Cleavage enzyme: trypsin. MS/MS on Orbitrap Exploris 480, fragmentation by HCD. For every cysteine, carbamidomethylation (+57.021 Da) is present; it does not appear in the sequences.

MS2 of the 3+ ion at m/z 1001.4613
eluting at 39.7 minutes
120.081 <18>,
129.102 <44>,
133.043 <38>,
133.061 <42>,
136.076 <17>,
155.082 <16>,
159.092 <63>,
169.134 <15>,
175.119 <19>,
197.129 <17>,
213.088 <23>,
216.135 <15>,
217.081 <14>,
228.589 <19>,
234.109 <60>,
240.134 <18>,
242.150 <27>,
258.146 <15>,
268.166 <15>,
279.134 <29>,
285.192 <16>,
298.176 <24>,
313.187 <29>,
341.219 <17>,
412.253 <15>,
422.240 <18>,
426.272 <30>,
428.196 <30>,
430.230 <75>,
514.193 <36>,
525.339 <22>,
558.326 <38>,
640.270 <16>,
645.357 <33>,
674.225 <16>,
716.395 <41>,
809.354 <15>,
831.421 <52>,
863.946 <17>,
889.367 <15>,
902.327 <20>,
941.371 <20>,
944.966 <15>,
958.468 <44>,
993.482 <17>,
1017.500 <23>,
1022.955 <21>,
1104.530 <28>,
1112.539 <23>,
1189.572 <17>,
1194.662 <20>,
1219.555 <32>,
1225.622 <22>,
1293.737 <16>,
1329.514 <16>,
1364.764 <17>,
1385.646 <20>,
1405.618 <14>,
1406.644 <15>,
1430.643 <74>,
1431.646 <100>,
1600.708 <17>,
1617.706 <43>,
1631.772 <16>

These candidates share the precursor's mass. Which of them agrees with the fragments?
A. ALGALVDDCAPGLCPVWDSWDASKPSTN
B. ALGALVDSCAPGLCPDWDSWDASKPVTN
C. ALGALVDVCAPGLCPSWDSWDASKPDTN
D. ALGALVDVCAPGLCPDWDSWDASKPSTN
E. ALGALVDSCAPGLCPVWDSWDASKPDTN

Which one? B, ALGALVDSCAPGLCPDWDSWDASKPVTN. b and y ions with a match: 6 for A, 22 for B, 6 for C, 6 for D and 14 for E.

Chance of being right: 99%
Assigned peaks:
* 133.043 = C(cam) immonium
* 133.061 = y1+
* 155.082 = int(PG)
* 159.092 = W immonium
* 169.134 = int(PV-CO)
* 197.129 = int(PV)
* 213.088 = int(PD)
* 216.135 = int(SK)
* 217.081 = y2-NH3+
* 234.109 = y2+
* 242.150 = b3+
* 268.166 = int(PGL)
* 285.192 = a4+
* 298.176 = int(PVT)
* 313.187 = b4+
* 341.219 = int(GALV)
* 412.253 = int(SKPV)
* 426.272 = b5+
* 428.196 = int(PGLC)
* 430.230 = y4+
* 514.193 = int(PDWD)
* 525.339 = b6+
* 558.326 = y5+
* 645.357 = y6+
* 716.395 = y7+
* 809.354 = y14++
* 831.421 = y8+
* 889.367 = y15++
* 958.468 = b10+
* 1017.500 = y9+
* 1022.955 = y18++
* 1104.530 = y10+
* 1112.539 = b12+
* 1219.555 = y11+
* 1225.622 = b13+
* 1385.646 = b14+
* 1600.708 = y14-NH3+
* 1617.706 = y14+